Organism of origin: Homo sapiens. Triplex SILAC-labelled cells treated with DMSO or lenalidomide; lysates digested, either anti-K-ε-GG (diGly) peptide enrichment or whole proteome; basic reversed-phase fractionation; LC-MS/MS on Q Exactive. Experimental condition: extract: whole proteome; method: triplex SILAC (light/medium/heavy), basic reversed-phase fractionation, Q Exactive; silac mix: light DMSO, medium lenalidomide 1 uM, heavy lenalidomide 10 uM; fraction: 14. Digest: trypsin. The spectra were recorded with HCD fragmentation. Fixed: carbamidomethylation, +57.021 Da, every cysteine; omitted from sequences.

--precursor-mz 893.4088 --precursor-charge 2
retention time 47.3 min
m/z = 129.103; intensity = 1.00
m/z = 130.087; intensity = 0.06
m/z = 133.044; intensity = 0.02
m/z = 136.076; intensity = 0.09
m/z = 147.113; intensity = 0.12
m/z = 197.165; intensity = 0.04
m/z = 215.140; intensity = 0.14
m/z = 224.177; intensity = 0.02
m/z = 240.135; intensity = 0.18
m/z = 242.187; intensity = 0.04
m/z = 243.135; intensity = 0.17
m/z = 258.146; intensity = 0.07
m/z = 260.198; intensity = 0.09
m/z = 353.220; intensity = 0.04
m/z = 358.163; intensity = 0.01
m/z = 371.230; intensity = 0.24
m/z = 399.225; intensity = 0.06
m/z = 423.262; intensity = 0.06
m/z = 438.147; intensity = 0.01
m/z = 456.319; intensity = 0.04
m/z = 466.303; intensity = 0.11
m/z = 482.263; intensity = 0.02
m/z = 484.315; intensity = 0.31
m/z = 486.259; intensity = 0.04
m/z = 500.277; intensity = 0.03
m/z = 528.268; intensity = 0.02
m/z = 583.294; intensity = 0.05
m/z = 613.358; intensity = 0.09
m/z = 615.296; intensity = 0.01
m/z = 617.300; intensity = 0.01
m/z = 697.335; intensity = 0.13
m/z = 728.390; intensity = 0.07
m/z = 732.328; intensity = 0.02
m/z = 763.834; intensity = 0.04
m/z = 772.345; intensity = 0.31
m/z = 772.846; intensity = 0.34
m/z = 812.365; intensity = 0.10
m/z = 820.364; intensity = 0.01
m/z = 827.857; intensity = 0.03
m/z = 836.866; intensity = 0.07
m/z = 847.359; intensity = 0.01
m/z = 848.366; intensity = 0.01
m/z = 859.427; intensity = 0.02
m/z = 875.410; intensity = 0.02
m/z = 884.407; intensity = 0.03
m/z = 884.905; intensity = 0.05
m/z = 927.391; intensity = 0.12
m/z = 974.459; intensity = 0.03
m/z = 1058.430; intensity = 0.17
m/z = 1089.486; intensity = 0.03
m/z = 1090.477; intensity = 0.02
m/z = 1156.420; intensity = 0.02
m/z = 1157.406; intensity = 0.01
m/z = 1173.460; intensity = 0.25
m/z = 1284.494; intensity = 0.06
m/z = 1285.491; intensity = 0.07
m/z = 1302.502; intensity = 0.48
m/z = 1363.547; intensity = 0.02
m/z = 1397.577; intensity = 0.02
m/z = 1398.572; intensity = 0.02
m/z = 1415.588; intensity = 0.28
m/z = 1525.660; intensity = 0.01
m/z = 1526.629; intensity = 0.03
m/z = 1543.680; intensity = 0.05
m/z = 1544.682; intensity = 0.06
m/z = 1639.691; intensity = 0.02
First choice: IEKIEDMDDNCYLK
Estimated probability: 0.99
Modifications: only the fixed ones | Chemical formula: C75H120N18O28S2 | Theoretical neutral mass: 1784.7961 Da | Precursor error: +3.9 ppm | Intensity explained: 95% | Cleavages seen: 13 of 13 | Order not shown by the fragments: none
Marked peaks: y1-H2O (129.103), y1-NH3 (130.087), imm. C(cam) (133.044), imm. Y (136.076), y1 (147.113), a2 (215.140), internal-EK-H2O (240.135), y2-H2O (242.187), b2 (243.135), internal-EK (258.146), y2 (260.198), b3-H2O (353.220), internal-IED (358.163), b3 (371.230), y3 (423.262), internal-NCY (438.147), a4 (456.319), b4-H2O (466.303), b4 (484.315), internal-KIED (486.259), internal-EKIE (500.277), y4 (583.294), b5 (613.358), y5 (697.335), b6 (728.390), y12-NH3²⁺ (763.834), y12²⁺ (772.345), y12²⁺ 13C (772.846), y6 (812.365), y13-H2O²⁺ (827.857), y13²⁺ (836.866), b7 (859.427), precursor-H2O²⁺ (884.407), precursor-H2O²⁺ 13C (884.905), y7 (927.391), b8 (974.459), y8 (1058.430), b9 (1089.486), y9 (1173.460), y10-H2O (1284.494), y10-H2O 13C (1285.491), y10 (1302.502), b11 (1363.547), y11-H2O (1397.577), y11-NH3 (1398.572), y11 (1415.588), y12-H2O (1525.660), b12 (1526.629), y12 (1543.680), y12 13C (1544.682), b13 (1639.691)